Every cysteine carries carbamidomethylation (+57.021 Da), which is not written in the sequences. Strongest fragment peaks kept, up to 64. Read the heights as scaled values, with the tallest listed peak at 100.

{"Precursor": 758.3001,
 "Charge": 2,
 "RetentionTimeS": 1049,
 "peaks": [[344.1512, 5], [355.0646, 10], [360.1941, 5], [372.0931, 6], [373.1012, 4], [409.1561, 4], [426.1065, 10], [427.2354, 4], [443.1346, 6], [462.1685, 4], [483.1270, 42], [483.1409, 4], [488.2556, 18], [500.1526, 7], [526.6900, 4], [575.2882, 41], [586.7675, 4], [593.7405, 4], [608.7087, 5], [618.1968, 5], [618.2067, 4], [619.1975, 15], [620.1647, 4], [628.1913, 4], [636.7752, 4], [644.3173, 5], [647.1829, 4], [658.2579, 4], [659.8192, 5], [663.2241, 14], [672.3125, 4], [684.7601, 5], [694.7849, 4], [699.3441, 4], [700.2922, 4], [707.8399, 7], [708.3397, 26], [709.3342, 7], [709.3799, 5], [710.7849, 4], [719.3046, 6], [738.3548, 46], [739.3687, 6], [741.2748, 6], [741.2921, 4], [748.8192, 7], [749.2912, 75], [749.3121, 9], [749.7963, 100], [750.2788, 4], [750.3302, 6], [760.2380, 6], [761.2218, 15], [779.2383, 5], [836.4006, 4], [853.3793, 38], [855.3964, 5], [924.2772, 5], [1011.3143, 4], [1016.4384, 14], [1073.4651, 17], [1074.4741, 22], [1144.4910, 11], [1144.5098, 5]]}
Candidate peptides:
* QY[Phospho]AGYDYSQQGR: 99%
Modified residues: phosphorylation on Y2 | Chemical formula: C62H87N18O25P | Calculated mass: 1514.5827 Da | Error: +1.9 ppm | Explained intensity: 65% | Protein: Protein YIPF5 (YIPF5, Q969M3) | Protein positions: 38-49 | Order not shown by the fragments: Q1-Y2, Q10-R12
Labelled peaks:
* 355.0646 = b2-NH3
* 360.1941 = y3
* 372.0931 = b2
* 426.1065 = b3-NH3
* 443.1346 = b3
* 483.1270 = b4-NH3
* 488.2556 = y4
* 500.1526 = b4
* 575.2882 = y5
* 663.2241 = b5
* 738.3548 = y6
* 749.2912 = precursor-H2O++
* 749.7963 = precursor-NH3++
* 760.2380 = b6-H2O
* 761.2218 = b6-NH3
* 853.3793 = y7
* 924.2772 = b7-NH3
* 1011.3143 = b8-NH3
* 1016.4384 = y8
* 1073.4651 = y9
* 1144.5098 = y10

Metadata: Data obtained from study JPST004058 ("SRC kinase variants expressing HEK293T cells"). Species: Homo sapiens. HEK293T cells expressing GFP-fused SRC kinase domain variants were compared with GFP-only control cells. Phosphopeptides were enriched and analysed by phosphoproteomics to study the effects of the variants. Proteolytic enzyme: trypsin.